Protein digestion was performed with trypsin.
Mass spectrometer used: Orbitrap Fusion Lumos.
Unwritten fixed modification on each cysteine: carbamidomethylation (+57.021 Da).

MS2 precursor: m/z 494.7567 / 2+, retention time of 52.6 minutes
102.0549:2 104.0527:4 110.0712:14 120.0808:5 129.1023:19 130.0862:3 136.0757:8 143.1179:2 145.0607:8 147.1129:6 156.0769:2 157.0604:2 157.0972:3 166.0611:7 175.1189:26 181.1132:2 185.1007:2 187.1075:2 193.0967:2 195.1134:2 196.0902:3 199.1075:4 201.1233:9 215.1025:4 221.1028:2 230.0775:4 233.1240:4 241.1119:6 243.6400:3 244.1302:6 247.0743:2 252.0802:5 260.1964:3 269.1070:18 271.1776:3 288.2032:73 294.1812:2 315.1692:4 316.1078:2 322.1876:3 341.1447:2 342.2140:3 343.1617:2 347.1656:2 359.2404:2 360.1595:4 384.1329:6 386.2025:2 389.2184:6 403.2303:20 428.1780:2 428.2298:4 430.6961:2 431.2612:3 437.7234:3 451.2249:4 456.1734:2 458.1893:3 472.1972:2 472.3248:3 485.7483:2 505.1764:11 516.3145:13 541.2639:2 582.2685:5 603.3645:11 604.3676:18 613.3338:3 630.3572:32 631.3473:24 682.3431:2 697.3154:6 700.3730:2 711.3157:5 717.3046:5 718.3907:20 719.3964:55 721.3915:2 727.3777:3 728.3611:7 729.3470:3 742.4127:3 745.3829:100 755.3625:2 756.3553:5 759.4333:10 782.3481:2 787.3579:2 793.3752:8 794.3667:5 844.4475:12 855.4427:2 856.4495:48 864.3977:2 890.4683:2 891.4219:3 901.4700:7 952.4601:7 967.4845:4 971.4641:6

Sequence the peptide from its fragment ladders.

In neutral form, the 2+ precursor at m/z 494.7567 has a mass of 987.499 Da.

y series, read from the C-terminus, beginning at water plus a proton (19.018):
y1 175.1189: +156.1011 = R
y2 288.2032: +113.0843 = L/I
y3 403.2303: +115.0271 = D
y4 516.3145: +113.0842 = L/I
y5 630.3572: +114.0427 = N
y6 745.3829: +115.0257 = D
y7 844.4475: +99.0646 = V
y8 901.4700: +57.0225 = G
Going from the last y ion to the whole peptide (MH+): 87.04 = S

Series: b; read from: N-terminus; start: a proton (1.007):
b2 145.0607: +144.0534 = a mass that would fit G + S
b3 244.1302: +99.0695 = V

The match is the peptide SGVDNIDIR. Its calculated mass is 987.499 Da. The masses do not tell L from I, so that choice is not read from the ladders.

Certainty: secure
Peak assignments:
  145.0607 b2
  175.1189 y1
  244.1302 b3
  271.1776 y2-NH3
  288.2032 y2
  341.1447 b4-H2O
  343.1617 internal DNI
  386.2025 y3-NH3
  403.2303 y3
  456.1734 b5-NH3
  458.1893 internal DNID
  485.7483 p-H2O²⁺
  516.3145 y4
  613.3338 y5-NH3
  630.3572 y5
  727.3777 y6-H2O
  728.3611 y6-NH3
  745.3829 y6
  844.4475 y7
  901.4700 y8